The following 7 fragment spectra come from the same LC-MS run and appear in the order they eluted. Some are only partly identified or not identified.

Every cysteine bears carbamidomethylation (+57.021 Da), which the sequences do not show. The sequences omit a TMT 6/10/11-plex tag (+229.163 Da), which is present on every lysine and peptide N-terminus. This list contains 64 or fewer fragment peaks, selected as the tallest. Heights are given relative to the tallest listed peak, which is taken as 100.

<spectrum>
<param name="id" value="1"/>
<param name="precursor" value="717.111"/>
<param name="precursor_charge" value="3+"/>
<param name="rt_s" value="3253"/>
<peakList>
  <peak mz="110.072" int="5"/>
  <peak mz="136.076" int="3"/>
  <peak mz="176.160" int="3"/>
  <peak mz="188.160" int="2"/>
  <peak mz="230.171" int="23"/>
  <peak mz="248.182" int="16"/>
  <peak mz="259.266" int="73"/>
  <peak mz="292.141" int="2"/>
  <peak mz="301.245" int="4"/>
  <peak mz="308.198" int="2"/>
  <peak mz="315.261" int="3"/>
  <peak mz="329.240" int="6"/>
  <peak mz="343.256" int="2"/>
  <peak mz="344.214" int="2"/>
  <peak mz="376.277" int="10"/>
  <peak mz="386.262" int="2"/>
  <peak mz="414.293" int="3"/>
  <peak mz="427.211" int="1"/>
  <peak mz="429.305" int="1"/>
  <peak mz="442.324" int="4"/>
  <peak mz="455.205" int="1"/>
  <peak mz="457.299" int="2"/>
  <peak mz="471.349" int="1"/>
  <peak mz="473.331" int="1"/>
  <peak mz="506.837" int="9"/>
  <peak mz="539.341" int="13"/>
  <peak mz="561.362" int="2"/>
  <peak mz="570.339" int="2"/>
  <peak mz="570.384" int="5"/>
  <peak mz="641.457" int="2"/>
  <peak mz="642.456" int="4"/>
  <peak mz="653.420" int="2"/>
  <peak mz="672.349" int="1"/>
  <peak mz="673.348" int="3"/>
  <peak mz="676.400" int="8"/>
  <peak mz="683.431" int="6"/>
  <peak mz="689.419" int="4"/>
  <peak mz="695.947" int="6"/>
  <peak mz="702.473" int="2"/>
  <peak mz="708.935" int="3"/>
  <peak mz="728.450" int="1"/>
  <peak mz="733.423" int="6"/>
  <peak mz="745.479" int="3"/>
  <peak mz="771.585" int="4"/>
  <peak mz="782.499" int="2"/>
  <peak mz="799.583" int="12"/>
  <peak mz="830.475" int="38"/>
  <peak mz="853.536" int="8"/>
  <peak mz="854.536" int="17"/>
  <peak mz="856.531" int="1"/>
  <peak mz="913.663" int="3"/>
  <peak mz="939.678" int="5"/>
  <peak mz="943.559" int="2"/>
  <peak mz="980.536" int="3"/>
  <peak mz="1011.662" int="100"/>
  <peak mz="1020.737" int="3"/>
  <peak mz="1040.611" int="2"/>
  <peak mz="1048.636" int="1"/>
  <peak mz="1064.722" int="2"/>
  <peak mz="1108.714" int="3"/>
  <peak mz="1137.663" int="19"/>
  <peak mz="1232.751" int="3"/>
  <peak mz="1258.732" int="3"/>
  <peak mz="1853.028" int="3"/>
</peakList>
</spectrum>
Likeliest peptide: VIKPDPPIPGHYK at M+1
Chance of being right: 99%
Annotation: 110.072: H immonium | 136.076: Y immonium | 230.171: whole tag | 292.141: internal PGH | 301.245: a1 | 308.198: internal PPI | 329.240: b1 | 376.277: y1 | 442.324: b2 | 455.205: internal PGHY | 471.349: internal IK | 539.341: y2 | 676.400: y3 | 683.431: internal IKPD | 728.450: b10-NH3^2+ | 733.423: y4 | 771.585: a3 | 799.583: b3 | 830.475: y5 | 943.559: y6 | 1011.662: b5 | 1040.611: y7 | 1108.714: b6 | 1137.663: y8

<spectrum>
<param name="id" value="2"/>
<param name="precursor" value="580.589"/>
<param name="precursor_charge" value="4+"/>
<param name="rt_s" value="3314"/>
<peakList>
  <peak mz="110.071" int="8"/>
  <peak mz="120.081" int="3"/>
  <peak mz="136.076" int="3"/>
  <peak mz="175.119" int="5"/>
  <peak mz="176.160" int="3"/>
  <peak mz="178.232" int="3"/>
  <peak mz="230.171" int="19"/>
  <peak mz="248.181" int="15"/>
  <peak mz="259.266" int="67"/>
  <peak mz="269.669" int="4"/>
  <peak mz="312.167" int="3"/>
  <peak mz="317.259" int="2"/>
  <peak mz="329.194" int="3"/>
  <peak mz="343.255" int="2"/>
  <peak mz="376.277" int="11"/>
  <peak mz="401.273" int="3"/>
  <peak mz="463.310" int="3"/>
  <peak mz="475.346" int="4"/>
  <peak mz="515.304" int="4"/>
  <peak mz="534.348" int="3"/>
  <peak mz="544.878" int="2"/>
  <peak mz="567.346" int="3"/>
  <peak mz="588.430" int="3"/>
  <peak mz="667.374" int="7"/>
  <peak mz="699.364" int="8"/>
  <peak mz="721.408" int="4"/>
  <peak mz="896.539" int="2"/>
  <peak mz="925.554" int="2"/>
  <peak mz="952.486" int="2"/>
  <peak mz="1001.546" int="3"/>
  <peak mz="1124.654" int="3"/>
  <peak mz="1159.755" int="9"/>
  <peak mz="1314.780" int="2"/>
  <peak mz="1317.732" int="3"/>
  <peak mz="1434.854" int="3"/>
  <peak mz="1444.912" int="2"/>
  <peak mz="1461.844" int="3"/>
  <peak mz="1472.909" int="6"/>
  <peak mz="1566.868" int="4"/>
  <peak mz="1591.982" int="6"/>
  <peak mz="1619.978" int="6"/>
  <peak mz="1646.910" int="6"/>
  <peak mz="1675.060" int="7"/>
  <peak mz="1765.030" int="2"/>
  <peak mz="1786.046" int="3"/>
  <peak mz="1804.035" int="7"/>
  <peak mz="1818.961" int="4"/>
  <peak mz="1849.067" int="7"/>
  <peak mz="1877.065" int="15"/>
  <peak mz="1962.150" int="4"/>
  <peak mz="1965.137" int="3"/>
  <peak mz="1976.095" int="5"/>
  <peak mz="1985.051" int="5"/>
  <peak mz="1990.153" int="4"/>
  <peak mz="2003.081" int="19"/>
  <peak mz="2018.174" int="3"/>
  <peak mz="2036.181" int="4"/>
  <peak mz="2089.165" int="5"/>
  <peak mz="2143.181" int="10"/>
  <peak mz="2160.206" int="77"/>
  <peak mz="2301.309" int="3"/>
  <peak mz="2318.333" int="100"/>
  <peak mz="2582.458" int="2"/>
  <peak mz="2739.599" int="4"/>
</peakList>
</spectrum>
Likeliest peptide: IGDKENKFPCIPGR at M+1
Chance of being right: 85%
Annotation: 120.081: F immonium | 175.119: y1 | 230.171: whole tag | 312.167: y3-NH3 | 329.194: y3 | 343.255: b1 | 515.304: b3 | 699.364: y6 | 1317.732: y9 | 1444.912: a7 | 1472.909: b7 | 1591.982: a8 | 1619.978: b8 | 1804.035: y11 | 1849.067: a10 | 1877.065: b10 | 1962.150: a11 | 1976.095: y13 | 1990.153: b11 | 2318.333: p

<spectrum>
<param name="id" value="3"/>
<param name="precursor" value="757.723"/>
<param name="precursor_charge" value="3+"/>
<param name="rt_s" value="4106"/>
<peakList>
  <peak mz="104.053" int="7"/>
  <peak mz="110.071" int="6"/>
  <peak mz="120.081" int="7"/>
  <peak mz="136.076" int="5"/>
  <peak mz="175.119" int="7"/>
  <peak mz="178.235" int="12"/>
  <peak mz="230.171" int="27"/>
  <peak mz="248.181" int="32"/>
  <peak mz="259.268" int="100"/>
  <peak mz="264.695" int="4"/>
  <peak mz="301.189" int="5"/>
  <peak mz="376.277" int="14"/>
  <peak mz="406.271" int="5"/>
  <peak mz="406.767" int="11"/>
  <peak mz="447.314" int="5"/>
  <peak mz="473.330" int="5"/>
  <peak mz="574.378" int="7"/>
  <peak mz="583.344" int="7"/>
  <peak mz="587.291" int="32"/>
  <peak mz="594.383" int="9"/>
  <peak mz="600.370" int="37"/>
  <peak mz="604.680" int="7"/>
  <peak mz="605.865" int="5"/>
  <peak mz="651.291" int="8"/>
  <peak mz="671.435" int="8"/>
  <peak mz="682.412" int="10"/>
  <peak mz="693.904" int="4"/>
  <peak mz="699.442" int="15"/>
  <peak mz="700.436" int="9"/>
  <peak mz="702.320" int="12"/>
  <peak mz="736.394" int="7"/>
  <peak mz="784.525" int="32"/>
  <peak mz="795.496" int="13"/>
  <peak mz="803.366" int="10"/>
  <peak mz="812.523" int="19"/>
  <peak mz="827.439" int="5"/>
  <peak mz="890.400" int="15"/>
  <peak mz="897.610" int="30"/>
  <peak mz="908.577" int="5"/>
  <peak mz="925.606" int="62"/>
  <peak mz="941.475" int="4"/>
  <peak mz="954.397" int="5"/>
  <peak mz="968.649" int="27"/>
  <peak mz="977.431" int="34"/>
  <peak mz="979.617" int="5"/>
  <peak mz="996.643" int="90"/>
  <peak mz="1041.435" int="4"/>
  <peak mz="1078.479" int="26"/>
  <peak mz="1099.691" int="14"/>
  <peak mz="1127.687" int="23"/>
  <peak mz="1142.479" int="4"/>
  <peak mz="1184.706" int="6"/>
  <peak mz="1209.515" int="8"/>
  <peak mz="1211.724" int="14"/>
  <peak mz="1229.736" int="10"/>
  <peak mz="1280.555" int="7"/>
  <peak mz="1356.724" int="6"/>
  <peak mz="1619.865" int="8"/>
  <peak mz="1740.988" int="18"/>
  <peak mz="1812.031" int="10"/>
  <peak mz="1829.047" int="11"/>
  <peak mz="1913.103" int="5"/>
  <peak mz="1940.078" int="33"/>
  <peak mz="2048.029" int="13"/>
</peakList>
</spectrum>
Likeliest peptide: VRDVILAMTSSTDSQM(ox)NR at M+2
Chance of being right: 99%
Annotation: 104.053: M immonium | 175.119: y1 | 230.171: whole tag | 406.767: b5^2+ | 583.344: b3-NH3 | 587.291: y5-CH4SO | 600.370: b3 | 605.865: b9-H2O^2+ | 651.291: y5 | 682.412: b4-NH3 | 699.442: b4 | 702.320: y6-CH4SO | 784.525: a5 | 795.496: b5-NH3 | 803.366: y7-CH4SO | 812.523: b5 | 890.400: y8-CH4SO | 897.610: a6 | 908.577: b6-NH3 | 925.606: b6 | 954.397: y8 | 968.649: a7 | 977.431: y9-CH4SO | 979.617: b7-NH3 | 996.643: b7 | 1041.435: y9 | 1078.479: y10-CH4SO | 1099.691: a8 | 1127.687: b8 | 1142.479: y10 | 1209.515: y11-CH4SO | 1280.555: y12-CH4SO

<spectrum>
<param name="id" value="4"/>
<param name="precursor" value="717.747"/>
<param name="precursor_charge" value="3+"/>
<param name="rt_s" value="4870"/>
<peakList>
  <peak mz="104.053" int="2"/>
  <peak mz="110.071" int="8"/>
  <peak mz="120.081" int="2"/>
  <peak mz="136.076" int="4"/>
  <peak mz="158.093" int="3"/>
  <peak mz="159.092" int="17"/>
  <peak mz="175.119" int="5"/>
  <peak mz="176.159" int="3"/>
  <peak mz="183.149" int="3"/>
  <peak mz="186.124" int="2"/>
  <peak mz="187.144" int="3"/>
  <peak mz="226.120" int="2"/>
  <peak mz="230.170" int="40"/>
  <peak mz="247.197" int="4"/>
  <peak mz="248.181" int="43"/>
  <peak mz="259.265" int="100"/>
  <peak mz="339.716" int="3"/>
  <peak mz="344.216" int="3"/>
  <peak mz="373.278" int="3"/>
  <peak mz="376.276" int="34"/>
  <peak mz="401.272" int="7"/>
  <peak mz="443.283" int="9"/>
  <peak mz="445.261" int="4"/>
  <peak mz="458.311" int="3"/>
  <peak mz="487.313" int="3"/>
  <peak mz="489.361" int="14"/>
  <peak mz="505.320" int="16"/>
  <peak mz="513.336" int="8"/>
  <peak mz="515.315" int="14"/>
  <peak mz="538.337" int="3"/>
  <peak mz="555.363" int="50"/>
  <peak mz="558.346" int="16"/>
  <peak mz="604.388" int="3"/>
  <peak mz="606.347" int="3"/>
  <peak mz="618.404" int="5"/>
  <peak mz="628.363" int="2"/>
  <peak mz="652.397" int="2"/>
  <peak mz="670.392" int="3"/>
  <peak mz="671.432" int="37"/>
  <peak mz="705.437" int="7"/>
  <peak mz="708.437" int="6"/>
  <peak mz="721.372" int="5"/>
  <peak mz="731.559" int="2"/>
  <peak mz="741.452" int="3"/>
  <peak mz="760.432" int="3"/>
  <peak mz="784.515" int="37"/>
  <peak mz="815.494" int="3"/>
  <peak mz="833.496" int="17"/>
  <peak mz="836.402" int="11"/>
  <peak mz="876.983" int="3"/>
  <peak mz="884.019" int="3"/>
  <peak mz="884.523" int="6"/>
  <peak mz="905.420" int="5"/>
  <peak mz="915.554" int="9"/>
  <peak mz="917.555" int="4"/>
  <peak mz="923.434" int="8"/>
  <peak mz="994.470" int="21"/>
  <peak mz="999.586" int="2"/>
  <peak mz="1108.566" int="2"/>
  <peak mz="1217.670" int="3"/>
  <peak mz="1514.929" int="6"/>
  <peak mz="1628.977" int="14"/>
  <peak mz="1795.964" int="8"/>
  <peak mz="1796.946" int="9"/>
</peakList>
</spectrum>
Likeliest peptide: NTILIMTSNVGASELK at M+2
Chance of being right: 90%
Other possibilities: NTILIMTSN(deam)VGASELK at M+1 [10%]
The 1 Da shift has two readings: isotope or deamidation.
Annotation (best match): 104.053: M immonium | 230.170: whole tag | 344.216: b1 | 376.276: y1 | 445.261: b2 | 489.361: y2 | 558.346: b3 | 618.404: y3 | 671.432: b4 | 705.437: y4 | 784.515: b5 | 833.496: y6 | 915.554: b6 | 999.586: b7-NH3 | 1217.670: b9

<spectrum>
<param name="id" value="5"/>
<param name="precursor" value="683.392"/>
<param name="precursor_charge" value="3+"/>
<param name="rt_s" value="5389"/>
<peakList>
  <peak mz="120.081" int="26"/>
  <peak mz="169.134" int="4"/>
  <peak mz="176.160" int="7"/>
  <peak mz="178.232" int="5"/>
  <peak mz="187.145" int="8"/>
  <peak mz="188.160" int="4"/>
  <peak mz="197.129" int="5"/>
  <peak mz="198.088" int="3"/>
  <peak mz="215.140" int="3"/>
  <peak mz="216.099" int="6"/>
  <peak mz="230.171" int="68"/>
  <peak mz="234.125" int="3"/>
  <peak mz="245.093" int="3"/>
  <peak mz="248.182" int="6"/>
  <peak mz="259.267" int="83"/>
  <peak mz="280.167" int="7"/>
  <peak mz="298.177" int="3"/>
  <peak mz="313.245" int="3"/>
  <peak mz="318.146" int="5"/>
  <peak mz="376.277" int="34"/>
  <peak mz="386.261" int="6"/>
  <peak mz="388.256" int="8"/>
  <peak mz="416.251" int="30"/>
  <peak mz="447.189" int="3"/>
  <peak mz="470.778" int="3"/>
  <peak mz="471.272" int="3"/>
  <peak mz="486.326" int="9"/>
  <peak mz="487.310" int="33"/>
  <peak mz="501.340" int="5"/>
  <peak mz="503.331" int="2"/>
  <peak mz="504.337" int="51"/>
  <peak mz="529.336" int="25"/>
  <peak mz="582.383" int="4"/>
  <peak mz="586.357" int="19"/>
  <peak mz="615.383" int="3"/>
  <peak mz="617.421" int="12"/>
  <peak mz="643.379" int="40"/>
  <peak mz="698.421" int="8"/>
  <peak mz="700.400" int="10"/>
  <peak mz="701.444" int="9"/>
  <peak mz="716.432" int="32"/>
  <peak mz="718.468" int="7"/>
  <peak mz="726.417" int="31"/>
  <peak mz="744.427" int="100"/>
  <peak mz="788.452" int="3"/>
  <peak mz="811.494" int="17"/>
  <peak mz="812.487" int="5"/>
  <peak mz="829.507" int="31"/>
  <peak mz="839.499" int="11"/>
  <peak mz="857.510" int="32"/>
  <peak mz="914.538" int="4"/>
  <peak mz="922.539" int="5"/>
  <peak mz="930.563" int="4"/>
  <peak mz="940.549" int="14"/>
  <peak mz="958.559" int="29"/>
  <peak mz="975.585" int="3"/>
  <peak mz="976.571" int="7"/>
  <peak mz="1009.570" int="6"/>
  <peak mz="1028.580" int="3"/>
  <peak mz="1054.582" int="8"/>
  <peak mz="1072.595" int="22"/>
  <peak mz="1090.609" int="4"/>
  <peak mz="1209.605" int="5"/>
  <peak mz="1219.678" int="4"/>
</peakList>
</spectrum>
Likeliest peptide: WLGGTLTNFE(-h2o)TIQK
Chance of being right: 90%
Annotation: 120.081: F immonium | 187.145: internal TL-CO | 197.129: internal TL-H2O | 198.088: internal TN-H2O | 215.140: internal TL | 216.099: internal TN | 230.171: whole tag | 376.277: y1 | 388.256: a1 | 416.251: b1 | 486.326: y2-H2O | 487.310: y2-NH3 | 501.340: a2 | 504.337: y2 | 529.336: b2 | 586.357: b3 | 615.383: a4 | 617.421: y3 | 643.379: b4 | 701.444: y4-NH3 | 716.432: a5 | 718.468: y4 | 726.417: b5-H2O | 744.427: b5 | 811.494: y5-H2O | 829.507: y5 | 839.499: b6-H2O | 857.510: b6 | 930.563: a7 | 940.549: b7-H2O | 958.559: b7 | 976.571: y6 | 1072.595: b8 | 1090.609: y7 | 1219.678: b9

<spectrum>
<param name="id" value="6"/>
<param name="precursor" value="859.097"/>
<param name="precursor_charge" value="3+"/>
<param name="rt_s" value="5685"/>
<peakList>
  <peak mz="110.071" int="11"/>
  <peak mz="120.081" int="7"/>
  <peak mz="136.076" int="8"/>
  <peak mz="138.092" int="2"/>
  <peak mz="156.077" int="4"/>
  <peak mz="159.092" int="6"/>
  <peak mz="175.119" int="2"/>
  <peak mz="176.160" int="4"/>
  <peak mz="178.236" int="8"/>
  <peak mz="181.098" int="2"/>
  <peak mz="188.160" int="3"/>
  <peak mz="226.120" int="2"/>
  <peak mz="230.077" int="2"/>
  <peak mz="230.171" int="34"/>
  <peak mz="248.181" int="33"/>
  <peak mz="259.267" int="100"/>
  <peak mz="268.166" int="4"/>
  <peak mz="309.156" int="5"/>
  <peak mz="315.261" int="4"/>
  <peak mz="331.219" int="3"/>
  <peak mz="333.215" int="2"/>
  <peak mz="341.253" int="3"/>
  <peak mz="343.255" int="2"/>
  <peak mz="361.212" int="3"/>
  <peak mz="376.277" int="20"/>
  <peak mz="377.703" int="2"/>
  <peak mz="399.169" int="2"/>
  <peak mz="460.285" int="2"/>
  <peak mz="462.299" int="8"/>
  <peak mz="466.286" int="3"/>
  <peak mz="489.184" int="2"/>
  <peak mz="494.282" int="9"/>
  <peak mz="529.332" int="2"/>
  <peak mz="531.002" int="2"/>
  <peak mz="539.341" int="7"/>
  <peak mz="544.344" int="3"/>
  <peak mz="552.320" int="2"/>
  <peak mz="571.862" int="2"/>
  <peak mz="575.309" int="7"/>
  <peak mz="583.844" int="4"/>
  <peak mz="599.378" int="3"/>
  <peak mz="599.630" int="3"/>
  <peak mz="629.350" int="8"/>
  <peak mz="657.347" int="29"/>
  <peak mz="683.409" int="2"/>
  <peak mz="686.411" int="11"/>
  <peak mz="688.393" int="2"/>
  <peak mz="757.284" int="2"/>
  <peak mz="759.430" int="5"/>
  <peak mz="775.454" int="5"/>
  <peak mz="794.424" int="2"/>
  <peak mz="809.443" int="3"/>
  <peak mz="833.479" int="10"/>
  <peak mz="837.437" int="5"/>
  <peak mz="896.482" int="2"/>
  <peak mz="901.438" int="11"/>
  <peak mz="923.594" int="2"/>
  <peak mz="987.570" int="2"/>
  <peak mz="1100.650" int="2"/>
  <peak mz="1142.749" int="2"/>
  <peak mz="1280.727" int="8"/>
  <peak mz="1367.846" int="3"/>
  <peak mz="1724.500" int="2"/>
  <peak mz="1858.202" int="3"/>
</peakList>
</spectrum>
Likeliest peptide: TYYPM(ox)PGLASN(deam)NWFFYK at M+1
Chance of being right: 55%
Other possibilities: TYYPM(ox)PGLASNN(deam)WFFYK at M+1 [35%]
Annotation (best match): 120.081: F immonium | 136.076: Y immonium | 159.092: W immonium | 230.171: whole tag | 268.166: internal PGL | 331.219: b1 | 376.277: y1 | 399.169: internal PM(ox)PG | 466.286: a2 | 494.282: b2 | 539.341: y2 | 629.350: a3 | 657.347: b3 | 686.411: y3 | 833.479: y4 | 837.437: y12^2+ | 901.438: b5

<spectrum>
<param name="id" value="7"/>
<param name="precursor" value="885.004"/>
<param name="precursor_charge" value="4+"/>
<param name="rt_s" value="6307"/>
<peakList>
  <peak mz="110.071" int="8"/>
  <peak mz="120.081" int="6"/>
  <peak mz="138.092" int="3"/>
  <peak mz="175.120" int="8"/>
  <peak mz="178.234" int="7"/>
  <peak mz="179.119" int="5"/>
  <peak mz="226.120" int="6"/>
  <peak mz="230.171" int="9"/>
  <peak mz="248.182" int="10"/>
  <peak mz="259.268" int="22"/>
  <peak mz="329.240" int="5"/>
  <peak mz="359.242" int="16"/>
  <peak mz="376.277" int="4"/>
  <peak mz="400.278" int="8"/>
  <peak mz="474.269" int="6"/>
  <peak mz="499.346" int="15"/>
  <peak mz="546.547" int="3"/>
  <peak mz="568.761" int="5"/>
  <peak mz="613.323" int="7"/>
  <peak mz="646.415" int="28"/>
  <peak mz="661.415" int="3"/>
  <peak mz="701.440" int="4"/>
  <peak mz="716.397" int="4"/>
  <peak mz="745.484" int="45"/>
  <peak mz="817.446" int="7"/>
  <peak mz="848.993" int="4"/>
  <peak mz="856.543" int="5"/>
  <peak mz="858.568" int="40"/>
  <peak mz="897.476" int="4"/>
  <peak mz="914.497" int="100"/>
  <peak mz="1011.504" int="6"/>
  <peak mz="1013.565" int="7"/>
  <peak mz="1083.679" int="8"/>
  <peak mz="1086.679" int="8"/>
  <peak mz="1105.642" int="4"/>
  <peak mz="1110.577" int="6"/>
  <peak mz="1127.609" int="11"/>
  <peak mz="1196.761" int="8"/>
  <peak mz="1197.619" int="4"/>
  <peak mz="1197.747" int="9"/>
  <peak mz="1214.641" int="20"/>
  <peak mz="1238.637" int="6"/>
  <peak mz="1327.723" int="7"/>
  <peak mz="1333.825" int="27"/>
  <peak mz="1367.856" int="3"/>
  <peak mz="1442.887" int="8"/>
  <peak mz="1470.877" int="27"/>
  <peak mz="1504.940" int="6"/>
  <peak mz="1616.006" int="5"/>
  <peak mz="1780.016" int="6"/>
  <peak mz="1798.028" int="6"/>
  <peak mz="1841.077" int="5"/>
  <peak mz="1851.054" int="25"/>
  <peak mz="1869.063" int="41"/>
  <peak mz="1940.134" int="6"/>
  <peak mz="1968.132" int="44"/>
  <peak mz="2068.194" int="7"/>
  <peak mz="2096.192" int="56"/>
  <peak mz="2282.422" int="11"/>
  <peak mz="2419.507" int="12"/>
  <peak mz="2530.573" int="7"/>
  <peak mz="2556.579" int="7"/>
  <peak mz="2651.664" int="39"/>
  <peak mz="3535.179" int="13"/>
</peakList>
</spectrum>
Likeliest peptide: VAVFVLPQIHHPETAVQIISNVPTLEN(deam)AIR at M+1
Chance of being right: 90%
Annotation: 110.071: H immonium | 120.081: F immonium | 175.120: y1 | 226.120: internal PQ | 230.171: whole tag | 329.240: b1 | 359.242: y3 | 400.278: b2 | 474.269: y4 | 499.346: b3 | 613.323: internal PQIHH | 646.415: b4 | 716.397: y6 | 745.484: b5 | 817.446: y7 | 848.993: b13^2+ | 858.568: b6 | 897.476: y8-NH3 | 914.497: y8 | 1013.565: y9 | 1083.679: b8 | 1110.577: y10-NH3 | 1127.609: y10 | 1196.761: b9 | 1197.619: y11-NH3 | 1214.641: y11 | 1327.723: y12 | 1333.825: b10 | 1442.887: a11 | 1470.877: b11 | 1780.016: b14-H2O | 1798.028: b14 | 1841.077: a15 | 1851.054: b15-H2O | 1869.063: b15 | 1940.134: a16 | 1968.132: b16 | 2068.194: a17 | 2096.192: b17

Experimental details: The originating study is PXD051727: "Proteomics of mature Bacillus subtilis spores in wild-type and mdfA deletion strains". Sample origin: Bacillus subtilis PY79. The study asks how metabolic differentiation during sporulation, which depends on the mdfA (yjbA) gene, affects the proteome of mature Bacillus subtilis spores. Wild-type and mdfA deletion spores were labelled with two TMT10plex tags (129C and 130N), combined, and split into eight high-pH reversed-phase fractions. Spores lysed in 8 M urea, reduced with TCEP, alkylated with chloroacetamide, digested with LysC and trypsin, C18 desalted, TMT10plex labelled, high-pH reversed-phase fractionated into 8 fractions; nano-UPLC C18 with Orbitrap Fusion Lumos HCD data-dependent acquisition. Conditions of this sample: strain: PY79; material: mature spores; extract: high pH reversed-phase peptide fraction; fraction: 7. The protease used was trypsin.